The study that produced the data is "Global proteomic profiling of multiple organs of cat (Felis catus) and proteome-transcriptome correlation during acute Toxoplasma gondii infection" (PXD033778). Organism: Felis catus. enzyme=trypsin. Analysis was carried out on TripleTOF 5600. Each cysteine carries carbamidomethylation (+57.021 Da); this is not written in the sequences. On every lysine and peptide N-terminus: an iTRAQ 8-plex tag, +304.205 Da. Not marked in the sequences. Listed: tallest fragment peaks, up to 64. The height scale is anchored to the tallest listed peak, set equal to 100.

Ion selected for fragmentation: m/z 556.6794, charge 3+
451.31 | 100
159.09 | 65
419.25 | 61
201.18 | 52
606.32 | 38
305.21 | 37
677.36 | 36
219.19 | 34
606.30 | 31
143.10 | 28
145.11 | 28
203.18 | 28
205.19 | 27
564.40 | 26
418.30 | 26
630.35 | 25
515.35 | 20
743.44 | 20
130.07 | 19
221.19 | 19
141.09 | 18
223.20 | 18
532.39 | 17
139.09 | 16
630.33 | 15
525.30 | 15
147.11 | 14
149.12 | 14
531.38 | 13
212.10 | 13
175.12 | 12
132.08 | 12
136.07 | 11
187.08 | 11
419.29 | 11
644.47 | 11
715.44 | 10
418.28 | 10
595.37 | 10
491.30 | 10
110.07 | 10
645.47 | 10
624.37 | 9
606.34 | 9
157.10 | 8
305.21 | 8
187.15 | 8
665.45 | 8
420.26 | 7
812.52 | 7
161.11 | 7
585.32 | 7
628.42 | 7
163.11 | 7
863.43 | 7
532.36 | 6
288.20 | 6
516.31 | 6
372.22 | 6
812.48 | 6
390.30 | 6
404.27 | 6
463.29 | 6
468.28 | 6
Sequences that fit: {"NPNLLFTLK": "99%"}
Modified residues: only the fixed ones | Theoretical neutral mass: 1667.0232 Da | Precursor mass error: -4.1 ppm | Explained intensity: 26% | Bonds covered: 8 of 8 | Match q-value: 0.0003 | Source protein: RAN binding protein 9 (GPR135, A0ABI7XYK0) | Location: 509-517 | Order not shown by the fragments: none
Identified fragments:
* 451.31 = y1
* 564.40 = y2
* 665.45 = y3
* 812.52 = y4
* 419.25 = b1
* 516.31 = b2
* 630.35 = b3
* 743.44 = b4
* 715.44 = a4
* 305.21 = intact tag